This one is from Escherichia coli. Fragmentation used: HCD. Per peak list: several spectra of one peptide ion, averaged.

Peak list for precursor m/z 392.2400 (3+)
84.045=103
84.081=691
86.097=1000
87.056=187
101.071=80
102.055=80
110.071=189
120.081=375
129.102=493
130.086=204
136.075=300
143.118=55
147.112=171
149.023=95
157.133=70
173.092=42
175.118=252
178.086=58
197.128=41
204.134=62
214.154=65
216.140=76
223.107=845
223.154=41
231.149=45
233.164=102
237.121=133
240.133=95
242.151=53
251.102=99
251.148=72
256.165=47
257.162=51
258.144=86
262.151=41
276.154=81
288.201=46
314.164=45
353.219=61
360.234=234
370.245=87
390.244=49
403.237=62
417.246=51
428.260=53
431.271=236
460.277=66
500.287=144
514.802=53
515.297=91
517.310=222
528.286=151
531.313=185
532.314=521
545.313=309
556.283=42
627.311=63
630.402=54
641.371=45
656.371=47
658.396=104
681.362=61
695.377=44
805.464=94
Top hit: KQLFLNAGKR (firm, 99%)
Mods: none; Theoretical neutral mass: 1173.6982 Da; Matched intensity: 50%; Source protein: Dihydroxy-acid dehydratase (ilvD, P05791); Organism: Escherichia coli
Assignments: 175.118 is y1, 360.234 is y3, 431.271 is y4, 216.140 is y4++, 545.313 is y5, 658.396 is y6, 805.464 is y7, 403.237 is y7++, 257.162 is b2, 370.245 is b3, 517.310 is b4, 630.402 is b5, 528.286 is y5-NH3, 641.371 is y6-NH3, 515.297 is y9-NH3++, 240.133 is b2-NH3, 120.081 is b2-H2O++, 353.219 is b3-NH3, 500.287 is b4-NH3, 84.045 is Q-NH3 immonium, 84.081 is K-NH3 immonium, 86.097 is L/I immonium, 87.056 is N immonium, 101.071 is Q immonium